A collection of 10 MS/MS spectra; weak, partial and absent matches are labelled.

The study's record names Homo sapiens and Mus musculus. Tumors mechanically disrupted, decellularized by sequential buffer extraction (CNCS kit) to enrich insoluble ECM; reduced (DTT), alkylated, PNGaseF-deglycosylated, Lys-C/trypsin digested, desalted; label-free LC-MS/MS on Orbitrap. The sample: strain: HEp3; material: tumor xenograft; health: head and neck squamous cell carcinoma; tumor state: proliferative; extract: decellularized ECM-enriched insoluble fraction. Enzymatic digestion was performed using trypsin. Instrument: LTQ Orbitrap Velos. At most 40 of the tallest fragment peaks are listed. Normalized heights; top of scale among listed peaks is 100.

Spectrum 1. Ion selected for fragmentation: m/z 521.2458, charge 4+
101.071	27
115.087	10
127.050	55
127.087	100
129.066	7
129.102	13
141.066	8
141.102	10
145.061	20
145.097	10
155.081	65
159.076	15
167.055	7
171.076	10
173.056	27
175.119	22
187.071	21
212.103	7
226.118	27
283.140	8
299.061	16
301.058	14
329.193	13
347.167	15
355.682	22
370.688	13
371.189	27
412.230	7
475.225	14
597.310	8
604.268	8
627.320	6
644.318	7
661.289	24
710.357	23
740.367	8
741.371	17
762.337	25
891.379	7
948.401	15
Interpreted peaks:
y_1+: 175.119
y_3+: 347.167
y_4+: 475.225
y_5+: 604.268
y_6+: 661.289
y_7+: 762.337
y_8+: 891.379
y_9+: 948.401
b_2+: 155.081
b_3+: 226.118
b_4+: 283.140
a_2+: 127.087
internal AG: 129.066
internal TG-H2O: 141.066
internal GD-CO: 145.061
internal TG: 159.076
internal GP(ox): 171.076
internal GD: 173.056
internal GE: 187.071
internal P(ox)RGDKG: 627.320
imm(Q): 101.071
Best hit: GPAGPQGP(ox)RGDKGETGEQGDR - 35%; alternatively GPAGP(ox)QGPRGDKGETGEQGDR - 35%
These differ only in where the modification sits.
Observed mass: 2080.954 Da

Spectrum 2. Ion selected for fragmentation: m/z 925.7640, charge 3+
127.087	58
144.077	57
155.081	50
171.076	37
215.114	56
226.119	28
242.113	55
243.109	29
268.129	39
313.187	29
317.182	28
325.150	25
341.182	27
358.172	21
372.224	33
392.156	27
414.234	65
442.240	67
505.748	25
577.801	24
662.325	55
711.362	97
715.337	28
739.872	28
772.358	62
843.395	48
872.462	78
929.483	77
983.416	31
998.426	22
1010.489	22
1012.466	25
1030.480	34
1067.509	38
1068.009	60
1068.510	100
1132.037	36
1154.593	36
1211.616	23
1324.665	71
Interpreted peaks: nothing assigned
Best hit: unidentified
Observed mass: 2774.270 Da

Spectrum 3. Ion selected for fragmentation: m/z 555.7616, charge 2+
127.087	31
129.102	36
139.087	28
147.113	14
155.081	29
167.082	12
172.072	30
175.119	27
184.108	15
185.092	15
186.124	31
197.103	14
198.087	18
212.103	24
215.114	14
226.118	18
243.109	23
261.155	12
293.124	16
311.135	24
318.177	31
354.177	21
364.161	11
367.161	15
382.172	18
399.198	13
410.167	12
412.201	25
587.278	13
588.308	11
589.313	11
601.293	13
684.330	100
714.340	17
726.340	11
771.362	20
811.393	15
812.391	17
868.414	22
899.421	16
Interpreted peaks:
y_1+: 147.113
y_2+: 261.155
y_3+: 318.177
y_6+: 587.278
y_7+: 684.330
y_9+: 812.391
y_10+: 899.421
b_2+: 212.103
y_1-H2O+: 129.102
a_2+: 184.108
internal GAP: 226.118
internal PGPD: 367.161
Best hit: (cam)-GPSGAPGPDGNK - 70%
Observed mass: 1109.509 Da

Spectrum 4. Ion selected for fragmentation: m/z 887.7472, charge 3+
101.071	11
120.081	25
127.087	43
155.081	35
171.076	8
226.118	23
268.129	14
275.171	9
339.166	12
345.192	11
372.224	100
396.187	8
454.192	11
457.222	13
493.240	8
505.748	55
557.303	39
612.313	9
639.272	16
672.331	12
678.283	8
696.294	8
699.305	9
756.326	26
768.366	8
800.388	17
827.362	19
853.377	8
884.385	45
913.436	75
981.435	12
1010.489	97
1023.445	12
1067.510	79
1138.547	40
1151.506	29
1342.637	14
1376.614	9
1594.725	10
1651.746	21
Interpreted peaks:
y_3+: 275.171
y_4+: 372.224
y_6+: 557.303
y_7+: 672.331
y_9+: 800.388
y_10+: 913.436
y_10++: 457.222
y_11+: 1010.489
y_11++: 505.748
y_12+: 1067.510
y_13+: 1138.547
y_15+: 1342.637
b_8+: 756.326
b_9+: 827.362
b_10+: 884.385
b_11+: 981.435
b_13+: 1151.506
b_16+: 1376.614
b_18+: 1594.725
b_19+: 1651.746
a_2+: 101.071
internal GP-CO: 127.087
internal GP: 155.081
internal P(ox)G: 171.076
internal QP: 226.118
internal GPP(ox): 268.129
internal AGPP(ox): 339.166
internal P(ox)GPAG: 396.187
internal PP(ox)GAD: 454.192
internal PP(ox)GPAG: 493.240
imm(F): 120.081
Best hit: GAP(ox)GDRGEAGPP(ox)GPAGFAGPP(ox)GADGQPGAK - 55%
Observed mass: 2660.220 Da

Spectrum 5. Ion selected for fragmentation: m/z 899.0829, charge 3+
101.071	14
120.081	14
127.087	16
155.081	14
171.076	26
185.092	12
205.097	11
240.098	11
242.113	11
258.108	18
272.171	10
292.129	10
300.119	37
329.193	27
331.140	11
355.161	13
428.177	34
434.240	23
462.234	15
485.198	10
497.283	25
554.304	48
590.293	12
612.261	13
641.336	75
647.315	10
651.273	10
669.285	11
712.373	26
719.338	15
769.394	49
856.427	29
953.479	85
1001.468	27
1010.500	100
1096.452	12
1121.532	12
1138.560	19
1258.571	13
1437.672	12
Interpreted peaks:
y_2+: 272.171
y_3+: 329.193
y_5+: 497.283
y_6+: 554.304
y_7+: 641.336
y_8+: 712.373
y_9+: 769.394
y_10+: 856.427
y_11+: 953.479
y_12+: 1010.500
y_13+: 1138.560
y_16+: 1437.672
y_16++: 719.338
b_2+: 205.097
b_3+: 292.129
b_5+: 462.234
b_6+: 590.293
b_7+: 647.315
b_11+: 1001.468
b_14+: 1258.571
y_13-NH3+: 1121.532
b_4-H2O+: 331.140
a_5+: 434.240
internal GP-CO: 127.087
internal GP: 155.081
internal P(ox)G: 171.076
internal PS: 185.092
internal EQ-H2O: 240.098
internal GPS: 242.113
internal EQ: 258.108
internal P(ox)GE: 300.119
internal PP(ox)GS: 355.161
internal P(ox)GEQ: 428.177
internal P(ox)GEQG: 485.198
imm(Q): 101.071
imm(F): 120.081
Best hit: GFSGLQGPP(ox)GSP(ox)GSP(ox)GEQGPSGASGPAGPR - 70%
Observed mass: 2694.227 Da

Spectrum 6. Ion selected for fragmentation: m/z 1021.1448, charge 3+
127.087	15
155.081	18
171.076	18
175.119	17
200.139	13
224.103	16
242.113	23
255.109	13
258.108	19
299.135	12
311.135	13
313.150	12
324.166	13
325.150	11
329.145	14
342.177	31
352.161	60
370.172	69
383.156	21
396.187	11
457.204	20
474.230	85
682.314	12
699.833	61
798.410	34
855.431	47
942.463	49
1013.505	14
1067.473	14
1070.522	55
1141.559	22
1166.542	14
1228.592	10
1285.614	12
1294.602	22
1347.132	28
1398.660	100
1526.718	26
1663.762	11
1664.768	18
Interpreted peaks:
y_1+: 175.119
y_4+: 474.230
y_8+: 798.410
y_9+: 855.431
y_10+: 942.463
y_11+: 1013.505
y_12+: 1070.522
y_13+: 1141.559
y_14+: 1228.592
y_15+: 1285.614
y_16+: 1398.660
y_16++: 699.833
y_18+: 1526.718
b_2+: 155.081
b_3+: 242.113
b_4+: 299.135
b_5+: 370.172
b_20+: 1663.762
b_32++: 1294.602
y_4-NH3+: 457.204
y_7-H2O++: 342.177
b_3-H2O+: 224.103
b_5-H2O+: 352.161
a_2+: 127.087
internal P(ox)G: 171.076
internal GEA: 258.108
internal PSGA: 313.150
internal SGAP(ox): 329.145
internal P(ox)GPD: 383.156
b_20+ 13C: 1664.768
Best hit: GPSGAP(ox)GPDGNKGEAGAVGAP(ox)GSAGASGPGGLP(ox)GER - 30%
Observed mass: 3060.413 Da

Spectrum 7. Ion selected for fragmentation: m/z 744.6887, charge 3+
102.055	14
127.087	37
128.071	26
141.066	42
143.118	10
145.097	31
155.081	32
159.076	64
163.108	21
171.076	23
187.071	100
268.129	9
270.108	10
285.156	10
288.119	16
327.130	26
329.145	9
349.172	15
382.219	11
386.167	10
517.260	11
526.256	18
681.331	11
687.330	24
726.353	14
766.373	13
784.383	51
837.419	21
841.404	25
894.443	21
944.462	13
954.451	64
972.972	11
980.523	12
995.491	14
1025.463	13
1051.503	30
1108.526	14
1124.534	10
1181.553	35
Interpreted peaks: nothing assigned
Best hit: no peptide assigned
Observed mass: 2231.044 Da

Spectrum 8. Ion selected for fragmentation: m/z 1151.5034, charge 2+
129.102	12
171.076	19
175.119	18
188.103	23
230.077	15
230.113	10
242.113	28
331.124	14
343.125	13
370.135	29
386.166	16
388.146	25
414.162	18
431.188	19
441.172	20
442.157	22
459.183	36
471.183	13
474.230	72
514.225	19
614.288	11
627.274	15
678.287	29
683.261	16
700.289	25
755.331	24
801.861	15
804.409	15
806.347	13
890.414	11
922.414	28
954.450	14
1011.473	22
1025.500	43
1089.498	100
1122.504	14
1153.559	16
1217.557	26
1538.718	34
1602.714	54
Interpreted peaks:
y_1+: 175.119
y_4+: 474.230
y_6+: 678.287
y_7+: 806.347
y_10+: 1089.498
y_6-CH4SO+: 614.288
y_10-CH4SO+: 1025.500
a_3+: 230.113
internal GPS: 242.113
internal GDTG: 331.124
Best hit: GSP(ox)GPSGTP(ox)GDTGP(ox)P(ox)GLQGM(ox)P(ox)GER - 20%; alternatively GSP(ox)GP(ox)SGTP(ox)GDTGPP(ox)GLQGM(ox)P(ox)GER - 15%
These differ only in where the modification sits.
Observed mass: 2300.992 Da

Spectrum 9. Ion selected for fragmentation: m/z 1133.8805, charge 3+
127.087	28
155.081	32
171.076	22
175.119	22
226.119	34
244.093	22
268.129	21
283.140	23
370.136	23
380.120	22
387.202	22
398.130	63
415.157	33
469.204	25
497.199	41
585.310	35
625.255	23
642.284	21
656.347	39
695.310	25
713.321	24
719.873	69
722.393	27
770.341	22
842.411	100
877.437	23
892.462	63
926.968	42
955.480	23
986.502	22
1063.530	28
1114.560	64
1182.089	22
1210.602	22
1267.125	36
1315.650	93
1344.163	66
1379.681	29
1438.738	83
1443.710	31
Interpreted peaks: nothing assigned
Best hit: not identified
Observed mass: 3398.620 Da

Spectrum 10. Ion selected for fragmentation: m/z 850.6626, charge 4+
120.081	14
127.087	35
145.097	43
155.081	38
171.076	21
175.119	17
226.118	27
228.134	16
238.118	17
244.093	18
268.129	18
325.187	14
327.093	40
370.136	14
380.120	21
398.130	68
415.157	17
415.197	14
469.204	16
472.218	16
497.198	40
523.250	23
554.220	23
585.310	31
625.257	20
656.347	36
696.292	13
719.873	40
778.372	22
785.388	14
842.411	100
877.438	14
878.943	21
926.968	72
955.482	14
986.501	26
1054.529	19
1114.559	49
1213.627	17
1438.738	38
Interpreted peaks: nothing assigned
Best hit: no confident match
Observed mass: 3398.621 Da